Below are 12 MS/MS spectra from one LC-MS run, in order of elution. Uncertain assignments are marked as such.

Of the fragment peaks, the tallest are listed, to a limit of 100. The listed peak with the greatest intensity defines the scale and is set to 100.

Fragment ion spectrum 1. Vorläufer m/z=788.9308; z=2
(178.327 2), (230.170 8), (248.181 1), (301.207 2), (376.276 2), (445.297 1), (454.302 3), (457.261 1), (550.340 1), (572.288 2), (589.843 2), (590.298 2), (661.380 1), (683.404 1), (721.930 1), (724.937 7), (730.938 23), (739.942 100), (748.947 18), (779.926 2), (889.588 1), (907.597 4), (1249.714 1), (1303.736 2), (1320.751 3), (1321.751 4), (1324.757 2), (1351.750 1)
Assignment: [+229.1629]-ASS[+79.9663]DK[+229.1629]SSK[+229.1629] [tentative, 60%] / [+229.1629]-AS[+79.9663]SDK[+229.1629]SSK[+229.1629] [tentative, 40%]
Localization is not certain.
What each peak is under the best match: cleaved tag at 230.170, b1+ at 301.207, y1+ at 376.276, y2-H2O+ at 445.297, y4++ at 454.302, b3-H3PO4+ at 457.261, y3+ at 550.340, b4-H3PO4+ at 572.288, y7-H3PO4++ at 589.843, prec-H3PO4++ at 739.942, prec-H2O++ at 779.926, y4-H2O+ at 889.588, y4+ at 907.597

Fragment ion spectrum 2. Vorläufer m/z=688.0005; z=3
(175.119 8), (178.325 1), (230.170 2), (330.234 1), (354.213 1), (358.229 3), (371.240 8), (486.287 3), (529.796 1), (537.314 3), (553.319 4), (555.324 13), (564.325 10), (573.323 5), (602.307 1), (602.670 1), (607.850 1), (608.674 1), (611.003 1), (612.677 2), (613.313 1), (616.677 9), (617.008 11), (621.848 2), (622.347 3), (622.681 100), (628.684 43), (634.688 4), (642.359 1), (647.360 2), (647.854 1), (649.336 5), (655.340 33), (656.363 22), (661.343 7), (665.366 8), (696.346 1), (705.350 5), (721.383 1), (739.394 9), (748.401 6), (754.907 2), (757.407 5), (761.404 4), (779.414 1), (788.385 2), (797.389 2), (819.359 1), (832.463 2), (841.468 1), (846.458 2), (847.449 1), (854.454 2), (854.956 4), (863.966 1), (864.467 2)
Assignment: [+229.1629]-QQSPS[+79.9663]PIRHS[+79.9663]PSPVR [good, 85%] / [+229.1629]-QQS[+79.9663]PSPIRHS[+79.9663]PSPVR [speculative, 10%]
Localization is not certain.
What each peak is under the best match: y1+ at 175.119, cleaved tag at 230.170, a1+ at 330.234, y3-NH3+ at 354.213, b1+ at 358.229, y3+ at 371.240, b2+ at 486.287, y5-H2O+ at 537.314, b8-H3PO4++ at 553.319, y5+ at 555.324, y10-H3PO4++ at 564.325, b3+ at 573.323, b8++ at 602.307, y10++ at 613.313, b9-H3PO4++ at 621.848, prec-H3PO4+++ at 655.340, y12-H3PO4++ at 696.346, b10-H3PO4++ at 705.350, b5-H3PO4+ at 739.394, y7-H3PO4+ at 761.404, b12-H3PO4++ at 797.389, b5-H2O+ at 819.359

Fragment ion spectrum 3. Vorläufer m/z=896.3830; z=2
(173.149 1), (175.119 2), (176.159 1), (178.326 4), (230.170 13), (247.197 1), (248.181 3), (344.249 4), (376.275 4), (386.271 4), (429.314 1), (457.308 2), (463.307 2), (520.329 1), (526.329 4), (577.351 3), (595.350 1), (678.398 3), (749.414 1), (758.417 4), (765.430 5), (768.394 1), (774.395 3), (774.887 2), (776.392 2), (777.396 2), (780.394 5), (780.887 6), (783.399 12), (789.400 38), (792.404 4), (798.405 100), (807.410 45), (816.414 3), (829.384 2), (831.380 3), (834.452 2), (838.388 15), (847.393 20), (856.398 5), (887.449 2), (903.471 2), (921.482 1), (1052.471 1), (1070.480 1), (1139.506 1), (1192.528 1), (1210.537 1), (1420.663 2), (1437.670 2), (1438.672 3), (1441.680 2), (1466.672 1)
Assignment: [+229.1629]-RAS[+79.9663]C[+45.9877]SS[+79.9663]STGGSK[+229.1629] [fair, 65%] / [+229.1629]-RAS[+79.9663]C[+45.9877]S[+79.9663]SSTGGSK[+229.1629] [speculative, 25%]
Localization is not certain.
What each peak is under the best match: cleaved tag at 230.170, y1+ at 376.275, b1+ at 386.271, a2+ at 429.314, b2+ at 457.308, y2+ at 463.307, y3+ at 520.329, b3-H3PO4+ at 526.329, y4+ at 577.351, y5+ at 678.398, y6+ at 765.430, y7-H3PO4+ at 834.452, prec-H3PO4++ at 847.393, y8-H3PO4+ at 921.482, y9-H3PO4+ at 1070.480

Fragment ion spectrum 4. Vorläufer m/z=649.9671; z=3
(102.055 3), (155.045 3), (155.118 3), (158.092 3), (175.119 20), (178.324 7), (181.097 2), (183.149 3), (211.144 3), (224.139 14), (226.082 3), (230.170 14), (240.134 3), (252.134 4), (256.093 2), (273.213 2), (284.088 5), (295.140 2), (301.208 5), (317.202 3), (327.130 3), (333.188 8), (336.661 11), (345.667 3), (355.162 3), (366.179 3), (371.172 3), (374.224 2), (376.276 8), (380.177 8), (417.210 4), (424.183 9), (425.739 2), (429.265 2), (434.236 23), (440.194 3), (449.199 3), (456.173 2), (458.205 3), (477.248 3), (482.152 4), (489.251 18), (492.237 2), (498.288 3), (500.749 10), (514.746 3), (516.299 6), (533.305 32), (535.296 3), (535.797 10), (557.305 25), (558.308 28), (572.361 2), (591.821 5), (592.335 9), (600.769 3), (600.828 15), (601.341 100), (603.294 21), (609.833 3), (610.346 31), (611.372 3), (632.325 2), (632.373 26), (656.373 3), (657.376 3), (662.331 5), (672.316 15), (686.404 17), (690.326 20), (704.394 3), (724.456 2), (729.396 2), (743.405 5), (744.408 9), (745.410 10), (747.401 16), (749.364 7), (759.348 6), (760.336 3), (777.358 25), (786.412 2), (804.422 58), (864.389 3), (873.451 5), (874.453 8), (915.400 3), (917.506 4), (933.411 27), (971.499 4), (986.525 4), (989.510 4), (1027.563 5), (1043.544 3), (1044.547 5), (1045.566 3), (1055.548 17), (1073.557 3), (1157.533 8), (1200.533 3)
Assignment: [+229.1629]-SGDNSSSS[+79.9663]LGDVVTGTR [good, 95%]
What each peak is: y1-NH3+ at 158.092, y1+ at 175.119, cleaved tag at 230.170, b1+ at 317.202, y3+ at 333.188, b2+ at 374.224, y4-NH3+ at 417.210, y4+ at 434.236, b3+ at 489.251, y5+ at 533.305, b4+ at 603.294, y6+ at 632.373, a5+ at 662.331, b5-H2O+ at 672.316, b5+ at 690.326, y7-H2O+ at 729.396, y7+ at 747.401, a6+ at 749.364, b6-H2O+ at 759.348, b6-NH3+ at 760.336, b6+ at 777.358, y8-H2O+ at 786.412, y8+ at 804.422, b7+ at 864.389, y9+ at 917.506, b8-H3PO4+ at 933.411, y10-H3PO4+ at 986.525, y11-H3PO4+ at 1073.557

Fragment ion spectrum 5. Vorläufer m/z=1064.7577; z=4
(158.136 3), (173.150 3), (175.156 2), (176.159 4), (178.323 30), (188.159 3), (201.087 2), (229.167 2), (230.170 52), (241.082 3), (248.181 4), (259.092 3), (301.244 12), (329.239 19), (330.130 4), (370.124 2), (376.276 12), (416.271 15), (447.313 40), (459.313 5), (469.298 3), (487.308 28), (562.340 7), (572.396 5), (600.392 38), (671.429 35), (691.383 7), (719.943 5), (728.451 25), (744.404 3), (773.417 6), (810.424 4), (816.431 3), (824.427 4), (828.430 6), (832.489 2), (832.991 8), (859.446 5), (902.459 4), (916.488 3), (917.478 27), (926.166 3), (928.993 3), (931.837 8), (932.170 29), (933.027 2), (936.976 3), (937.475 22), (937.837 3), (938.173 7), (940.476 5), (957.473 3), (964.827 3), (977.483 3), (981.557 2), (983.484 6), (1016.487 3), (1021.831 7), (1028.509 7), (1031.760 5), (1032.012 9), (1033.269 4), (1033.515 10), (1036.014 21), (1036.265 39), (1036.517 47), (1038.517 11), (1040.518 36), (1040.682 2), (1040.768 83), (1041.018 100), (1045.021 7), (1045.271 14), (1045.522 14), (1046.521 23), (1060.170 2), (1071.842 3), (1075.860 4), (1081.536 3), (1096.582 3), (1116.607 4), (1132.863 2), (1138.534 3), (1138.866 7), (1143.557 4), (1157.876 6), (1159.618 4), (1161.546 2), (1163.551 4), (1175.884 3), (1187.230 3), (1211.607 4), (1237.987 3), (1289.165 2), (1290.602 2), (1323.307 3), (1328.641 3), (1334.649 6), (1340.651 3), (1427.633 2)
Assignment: [+229.1629]-VSALAGPS[+79.9663]SDDENEEESK[+229.1629]PEK[+229.1629]EDEPQEDAK[+229.1629] [tentative, 50%] / [+229.1629]-VSALAGPSS[+79.9663]DDENEEESK[+229.1629]PEK[+229.1629]EDEPQEDAK[+229.1629] [speculative, 35%]
Localization is not certain.
What each peak is under the best match: cleaved tag at 230.170, a1+ at 301.244, b1+ at 329.239, y1+ at 376.276, b2+ at 416.271, y2+ at 447.313, a3+ at 459.313, b3-H2O+ at 469.298, b3+ at 487.308, y3+ at 562.340, a4+ at 572.396, b4+ at 600.392, b5+ at 671.429, y4+ at 691.383, b6+ at 728.451, PEK[+229.1629]ED internal at 828.430, y6+ at 916.488, y12++ at 936.976, PEK[+229.1629]EDE internal at 957.473, b9-H3PO4+ at 981.557, y7-NH3+ at 1028.509, b10-H3PO4+ at 1096.582, b11-H3PO4+ at 1211.607, b12-H3PO4+ at 1340.651

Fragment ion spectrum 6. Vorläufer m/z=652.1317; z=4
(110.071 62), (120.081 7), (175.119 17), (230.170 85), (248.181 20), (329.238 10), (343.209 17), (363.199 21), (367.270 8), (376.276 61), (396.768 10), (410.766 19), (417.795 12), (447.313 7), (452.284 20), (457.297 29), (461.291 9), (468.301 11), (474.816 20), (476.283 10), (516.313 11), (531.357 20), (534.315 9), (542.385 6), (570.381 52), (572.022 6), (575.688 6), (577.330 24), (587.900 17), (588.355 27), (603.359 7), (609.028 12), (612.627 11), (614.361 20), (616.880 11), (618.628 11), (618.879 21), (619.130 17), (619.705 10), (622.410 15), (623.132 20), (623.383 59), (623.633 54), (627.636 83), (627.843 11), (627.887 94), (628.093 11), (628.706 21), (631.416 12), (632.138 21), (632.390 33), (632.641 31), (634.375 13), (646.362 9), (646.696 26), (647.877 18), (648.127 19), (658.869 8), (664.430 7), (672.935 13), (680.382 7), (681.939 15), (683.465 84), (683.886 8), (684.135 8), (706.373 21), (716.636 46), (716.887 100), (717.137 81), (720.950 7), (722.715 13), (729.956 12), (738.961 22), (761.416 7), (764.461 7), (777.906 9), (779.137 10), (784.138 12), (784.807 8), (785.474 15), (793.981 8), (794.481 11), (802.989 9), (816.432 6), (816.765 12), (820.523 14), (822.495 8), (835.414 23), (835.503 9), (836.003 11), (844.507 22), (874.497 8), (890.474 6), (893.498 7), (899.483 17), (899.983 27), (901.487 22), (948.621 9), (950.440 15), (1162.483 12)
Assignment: [+229.1629]-VQLLHT[+79.9663]QNTSLINTK[+229.1629]K[+229.1629] [good, 90%]
What each peak is: Imm-H at 110.071, cleaved tag at 230.170, b1+ at 329.238, y2++ at 367.270, y1+ at 376.276, b5++ at 410.766, y3++ at 417.795, b6-H3PO4++ at 452.284, b2+ at 457.297, y4++ at 474.816, b7-H3PO4++ at 516.313, y5++ at 531.357, a3+ at 542.385, b3+ at 570.381, y6++ at 587.900, y7-H2O++ at 622.410, prec-H3PO4++++ at 627.636, prec-H3PO4++++ M+1 at 627.887, y7++ at 631.416, prec-NH3++++ at 647.877, prec-NH3++++ M+1 at 648.127, y8-H2O++ at 672.935, y8++ at 681.939, b4+ at 683.465, y9-H2O++ at 729.956, y9++ at 738.961, y10-H2O++ at 793.981, y10-NH3++ at 794.481, y10++ at 802.989, b5+ at 820.523, y11-H3PO4++ at 844.507, y11++ at 893.498, y4+ at 948.621

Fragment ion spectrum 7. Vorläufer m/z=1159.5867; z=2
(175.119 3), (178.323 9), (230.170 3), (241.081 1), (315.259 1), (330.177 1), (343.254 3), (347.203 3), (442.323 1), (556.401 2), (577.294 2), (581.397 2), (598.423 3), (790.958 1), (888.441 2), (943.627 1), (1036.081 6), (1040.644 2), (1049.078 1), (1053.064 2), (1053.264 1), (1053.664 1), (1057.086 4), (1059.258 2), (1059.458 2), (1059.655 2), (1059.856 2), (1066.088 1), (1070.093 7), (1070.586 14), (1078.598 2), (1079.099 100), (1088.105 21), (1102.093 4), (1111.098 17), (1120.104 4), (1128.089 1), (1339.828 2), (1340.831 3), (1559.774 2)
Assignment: [+229.1629]-LVRPLYS[+79.9663]VEVM[+15.9949]ETETAR [fair, 80%] / [+229.1629]-LVRPLY[+79.9663]SVEVM[+15.9949]ETETAR [speculative, 5%]
Localization is not certain.
What each peak is under the best match: y1+ at 175.119, cleaved tag at 230.170, a1+ at 315.259, y3-NH3+ at 330.177, b1+ at 343.254, y3+ at 347.203, b2+ at 442.323, y5+ at 577.294, b3-NH3+ at 581.397, b3+ at 598.423, y8-CH4SO+ at 888.441, b7-H3PO4+ at 1040.644

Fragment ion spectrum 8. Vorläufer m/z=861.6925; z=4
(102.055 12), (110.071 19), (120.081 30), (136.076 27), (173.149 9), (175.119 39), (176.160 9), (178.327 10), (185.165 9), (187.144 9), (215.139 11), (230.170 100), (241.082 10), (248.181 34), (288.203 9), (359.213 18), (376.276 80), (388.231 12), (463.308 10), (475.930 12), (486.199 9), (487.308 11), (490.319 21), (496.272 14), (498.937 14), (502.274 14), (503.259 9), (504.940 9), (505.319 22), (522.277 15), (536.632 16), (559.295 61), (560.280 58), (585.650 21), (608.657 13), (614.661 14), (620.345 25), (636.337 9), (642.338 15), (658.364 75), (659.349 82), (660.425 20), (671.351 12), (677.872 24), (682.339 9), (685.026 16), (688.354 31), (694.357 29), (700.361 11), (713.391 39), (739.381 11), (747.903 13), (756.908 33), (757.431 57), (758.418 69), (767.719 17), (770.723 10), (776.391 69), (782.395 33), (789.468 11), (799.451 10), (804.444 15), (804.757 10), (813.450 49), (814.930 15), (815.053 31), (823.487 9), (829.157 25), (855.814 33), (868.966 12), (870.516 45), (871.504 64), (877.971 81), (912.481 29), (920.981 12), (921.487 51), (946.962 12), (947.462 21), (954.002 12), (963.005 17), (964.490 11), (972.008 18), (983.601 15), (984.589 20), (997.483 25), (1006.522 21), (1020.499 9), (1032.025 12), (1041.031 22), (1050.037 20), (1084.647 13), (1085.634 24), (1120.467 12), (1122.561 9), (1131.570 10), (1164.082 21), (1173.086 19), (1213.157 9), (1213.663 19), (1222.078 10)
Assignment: [+229.1629]-EHGESLDK[+229.1629]ASIESTSSY[+79.9663]TLLVVGNVNR [speculative, 30%] / [+229.1629]-EHGESLDK[+229.1629]ASIESTS[+79.9663]SYTLLVVGNVNR [speculative, 25%] / [+229.1629]-EHGESLDK[+229.1629]ASIES[+79.9663]TSSYTLLVVGNVNR [speculative, 20%] / [+229.1629]-EHGESLDK[+229.1629]ASIESTSS[+79.9663]YTLLVVGNVNR [speculative, 10%]
Localization is not certain.
What each peak is under the best match: Imm-E at 102.055, Imm-H at 110.071, Imm-Y at 136.076, y1+ at 175.119, cleaved tag at 230.170, b1+ at 359.213, y3+ at 388.231, b9+++ at 475.930, b2+ at 496.272, y4+ at 502.274, b10+++ at 504.940, y5+ at 559.295, b12+++ at 585.650, b13+++ at 614.661, y6+ at 658.364, b8++ at 677.872, b4+ at 682.339, b9++ at 713.391, b10-H2O++ at 747.903, b10++ at 756.908, y7+ at 757.431, b11-H2O++ at 804.444, b11++ at 813.450, b12-H2O++ at 868.966, y8+ at 870.516, b12++ at 877.971, b13-H2O++ at 912.481, b13++ at 921.487, b14-H2O++ at 963.005, y24+++ at 964.490, b14++ at 972.008, y9+ at 983.601, b7+ at 997.483, b15-H2O++ at 1006.522, b16-H2O++ at 1050.037, y10+ at 1084.647, b18-H2O++ at 1222.078

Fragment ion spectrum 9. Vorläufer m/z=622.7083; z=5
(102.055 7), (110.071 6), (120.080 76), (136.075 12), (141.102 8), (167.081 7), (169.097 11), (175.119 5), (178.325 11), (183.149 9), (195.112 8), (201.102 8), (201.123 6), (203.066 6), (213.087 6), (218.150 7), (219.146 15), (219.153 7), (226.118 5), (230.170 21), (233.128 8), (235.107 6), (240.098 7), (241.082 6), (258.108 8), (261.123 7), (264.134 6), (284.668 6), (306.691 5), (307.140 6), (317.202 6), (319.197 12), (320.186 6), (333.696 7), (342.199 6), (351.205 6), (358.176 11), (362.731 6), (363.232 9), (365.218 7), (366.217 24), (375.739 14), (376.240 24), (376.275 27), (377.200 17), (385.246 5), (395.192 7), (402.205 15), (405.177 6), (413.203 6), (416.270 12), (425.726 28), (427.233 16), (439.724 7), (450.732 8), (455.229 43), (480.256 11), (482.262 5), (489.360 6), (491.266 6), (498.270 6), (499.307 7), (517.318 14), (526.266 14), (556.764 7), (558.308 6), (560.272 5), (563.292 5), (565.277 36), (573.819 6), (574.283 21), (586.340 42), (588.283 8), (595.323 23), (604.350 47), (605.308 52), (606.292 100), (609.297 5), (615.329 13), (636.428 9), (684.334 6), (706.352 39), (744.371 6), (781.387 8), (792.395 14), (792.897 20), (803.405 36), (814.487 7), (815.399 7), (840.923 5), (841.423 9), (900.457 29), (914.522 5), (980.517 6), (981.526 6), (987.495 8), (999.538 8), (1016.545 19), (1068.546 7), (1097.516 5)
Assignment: [+229.1629]-SVTSPISDFPAPPPYSAVS[+79.9663]PPPEAFSR [tentative, 60%] / [+229.1629]-SVTSPISDFPAPPPYS[+79.9663]AVSPPPEAFSR [speculative, 30%] / [+229.1629]-SVTSPISDFPAPPPY[+79.9663]SAVSPPPEAFSR [speculative, 10%]
Localization is not certain.
What each peak is under the best match: Imm-E at 102.055, Imm-F at 120.080, Imm-Y at 136.075, y1+ at 175.119, cleaved tag at 230.170, b1+ at 317.202, PPY internal at 358.176, PPEA internal at 395.192, y7++ at 402.205, PISD internal at 413.203, b2+ at 416.270, y8++ at 450.732, PPPY internal at 455.229, y4+ at 480.256, b3-H2O+ at 499.307, b3+ at 517.318, PISDF internal at 560.272, b4-H2O+ at 586.340, b4+ at 604.350, y5+ at 609.297, y6+ at 706.352, y15-H3PO4++ at 792.395, y15-H3PO4++ M+1 at 792.897, y7+ at 803.405, b6+ at 814.487, y16-H3PO4++ at 840.923, y16-H3PO4++ M+1 at 841.423, y8+ at 900.457, b8+ at 1016.545, y10-H3PO4+ at 1068.546

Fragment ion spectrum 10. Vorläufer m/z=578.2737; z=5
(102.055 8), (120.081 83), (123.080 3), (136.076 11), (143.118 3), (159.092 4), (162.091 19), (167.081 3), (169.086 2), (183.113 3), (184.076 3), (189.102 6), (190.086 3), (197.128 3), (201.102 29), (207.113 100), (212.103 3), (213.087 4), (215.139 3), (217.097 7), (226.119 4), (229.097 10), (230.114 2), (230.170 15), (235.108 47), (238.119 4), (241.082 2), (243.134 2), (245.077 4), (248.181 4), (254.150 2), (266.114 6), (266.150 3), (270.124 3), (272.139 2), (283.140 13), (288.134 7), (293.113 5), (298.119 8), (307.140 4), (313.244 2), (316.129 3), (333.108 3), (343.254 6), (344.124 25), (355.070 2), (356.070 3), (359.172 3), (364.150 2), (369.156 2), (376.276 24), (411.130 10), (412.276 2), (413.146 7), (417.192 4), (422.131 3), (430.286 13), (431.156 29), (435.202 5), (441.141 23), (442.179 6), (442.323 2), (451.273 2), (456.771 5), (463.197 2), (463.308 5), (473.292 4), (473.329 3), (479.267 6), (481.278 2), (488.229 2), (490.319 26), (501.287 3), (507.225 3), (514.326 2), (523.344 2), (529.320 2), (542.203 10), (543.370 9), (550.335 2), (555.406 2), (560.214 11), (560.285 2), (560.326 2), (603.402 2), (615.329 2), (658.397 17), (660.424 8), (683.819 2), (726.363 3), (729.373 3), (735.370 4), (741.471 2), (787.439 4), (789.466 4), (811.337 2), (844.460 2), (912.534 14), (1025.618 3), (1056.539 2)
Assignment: [+229.1629]-LSLDEGGS[+79.9663]DTES[+79.9663]LYEIEGLNK[+229.1629] [speculative, 25%] / [+229.1629]-LSLDEGGSDTES[+79.9663]LY[+79.9663]EIEGLNK[+229.1629] [speculative, 20%] / [+229.1629]-LSLDEGGS[+79.9663]DTESLY[+79.9663]EIEGLNK[+229.1629] [speculative, 15%] / [+229.1629]-LSLDEGGS[+79.9663]DT[+79.9663]ESLYEIEGLNK[+229.1629] [speculative, 15%]
Localization is not certain.
What each peak is under the best match: Imm-E at 102.055, Imm-Y at 136.076, cleaved tag at 230.170, b1+ at 343.254, y1+ at 376.276, b2-H2O+ at 412.276, b2+ at 430.286, y2-NH3+ at 473.292, y2+ at 490.319, b3+ at 543.370, y3+ at 603.402, b4+ at 658.397, y4+ at 660.424, b5+ at 787.439, y5+ at 789.466, b6+ at 844.460

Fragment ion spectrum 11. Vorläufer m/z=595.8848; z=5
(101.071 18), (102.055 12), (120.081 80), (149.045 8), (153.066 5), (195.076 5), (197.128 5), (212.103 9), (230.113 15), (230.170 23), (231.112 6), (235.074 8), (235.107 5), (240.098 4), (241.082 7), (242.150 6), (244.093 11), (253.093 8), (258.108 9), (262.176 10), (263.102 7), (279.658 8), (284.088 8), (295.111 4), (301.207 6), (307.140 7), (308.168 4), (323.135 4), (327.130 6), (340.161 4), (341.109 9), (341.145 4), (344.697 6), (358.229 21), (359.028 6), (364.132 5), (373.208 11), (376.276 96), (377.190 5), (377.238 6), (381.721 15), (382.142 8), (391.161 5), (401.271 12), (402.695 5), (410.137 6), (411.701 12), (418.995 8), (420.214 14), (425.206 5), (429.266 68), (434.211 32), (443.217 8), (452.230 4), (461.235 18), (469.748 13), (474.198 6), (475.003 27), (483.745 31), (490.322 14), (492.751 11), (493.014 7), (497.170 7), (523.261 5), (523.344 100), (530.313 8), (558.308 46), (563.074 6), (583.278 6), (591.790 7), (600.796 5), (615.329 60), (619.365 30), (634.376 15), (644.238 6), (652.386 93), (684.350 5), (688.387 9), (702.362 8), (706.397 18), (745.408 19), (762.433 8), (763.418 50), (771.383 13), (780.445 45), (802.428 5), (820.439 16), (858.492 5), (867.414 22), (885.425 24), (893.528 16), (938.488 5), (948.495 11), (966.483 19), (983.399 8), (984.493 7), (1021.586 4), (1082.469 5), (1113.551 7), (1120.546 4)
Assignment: [+229.1629]-AGAEGSS[+79.9663]NVFSM[+15.9949]FDQTQIQEFK[+229.1629] [good, 90%] / [+229.1629]-AGAEGS[+79.9663]SNVFSM[+15.9949]FDQTQIQEFK[+229.1629] [speculative, 10%]
Localization is not certain.
What each peak is under the best match: Imm-Q at 101.071, Imm-E at 102.055, Imm-F at 120.081, QT-H2O internal at 212.103, QT internal at 230.113, cleaved tag at 230.170, SM[+15.9949] internal at 235.074, FS internal at 235.107, QE-H2O internal at 240.098, QI internal at 242.150, DQ internal at 244.093, QE internal at 258.108, y2++ at 262.176, FD internal at 263.102, M[+15.9949]F internal at 295.111, b1+ at 301.207, b2+ at 358.229, FSM[+15.9949]-H2O internal at 364.132, y1+ at 376.276, y4-H2O++ at 381.721, FSM[+15.9949] internal at 382.142, FDQ internal at 391.161, a3+ at 401.271, M[+15.9949]FD internal at 410.137, b3+ at 429.266, SM[+15.9949]FD internal at 497.170, y2+ at 523.344, a4+ at 530.313, b4+ at 558.308, b5+ at 615.329, y3-H2O+ at 634.376, y3+ at 652.386, b6-H2O+ at 684.350, b6+ at 702.362, y4-H2O+ at 762.433, y4-NH3+ at 763.418, b7-H3PO4+ at 771.383, y4+ at 780.445, b8-H3PO4+ at 885.425, y5+ at 893.528, b8+ at 983.399, b9-H3PO4+ at 984.493, y6+ at 1021.586, b9+ at 1082.469

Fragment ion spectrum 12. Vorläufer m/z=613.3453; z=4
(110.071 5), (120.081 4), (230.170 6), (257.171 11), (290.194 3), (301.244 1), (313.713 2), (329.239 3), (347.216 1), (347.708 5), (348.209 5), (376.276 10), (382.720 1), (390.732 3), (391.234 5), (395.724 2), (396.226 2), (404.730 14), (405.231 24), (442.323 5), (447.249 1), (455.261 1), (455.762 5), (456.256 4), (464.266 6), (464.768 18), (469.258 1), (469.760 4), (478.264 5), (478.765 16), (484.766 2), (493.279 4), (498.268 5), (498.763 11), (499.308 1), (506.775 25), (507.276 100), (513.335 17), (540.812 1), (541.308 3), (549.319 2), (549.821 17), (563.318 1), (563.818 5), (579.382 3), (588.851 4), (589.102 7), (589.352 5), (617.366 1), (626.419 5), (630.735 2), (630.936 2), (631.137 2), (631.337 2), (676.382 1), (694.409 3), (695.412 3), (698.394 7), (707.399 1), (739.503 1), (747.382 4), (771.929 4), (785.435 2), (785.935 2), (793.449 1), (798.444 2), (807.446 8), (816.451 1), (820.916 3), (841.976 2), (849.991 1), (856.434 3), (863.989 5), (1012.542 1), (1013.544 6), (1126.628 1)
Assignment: [+229.1629]-VTS[+79.9663]IADRLNVDFALIHK[+229.1629] [tentative, 55%] / [+229.1629]-VT[+79.9663]SIADRLNVDFALIHK[+229.1629] [tentative, 45%]
Localization is not certain.
What each peak is under the best match: Imm-H at 110.071, Imm-F at 120.081, cleaved tag at 230.170, y2++ at 257.171, a1+ at 301.244, y3++ at 313.713, b1+ at 329.239, y1+ at 376.276, IADR internal at 456.256, b3-H3PO4+ at 499.308, y2+ at 513.335, prec-H3PO4++++ at 588.851, prec-H3PO4++++ M+1 at 589.102, prec-H3PO4++++ M+2 at 589.352, y3+ at 626.419, b11-H3PO4++ at 698.394, y4+ at 739.503, b11++ at 747.382, b12-H3PO4++ at 771.929, b13-H3PO4++ at 807.446, b12++ at 820.916, b13++ at 856.434, b14-H3PO4++ at 863.989

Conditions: Organism(s): Mus musculus. Experimental condition: strain: C57BL/6J; material: quadriceps muscle; extract: TiO2 phosphopeptide enrichment (acetyl-lysine flow-through); sex: male; mixed groups: young, aged, aged + Corylin, pooled reference. The digest was prepared with trypsin. The mass spectrometer was Orbitrap Fusion Lumos.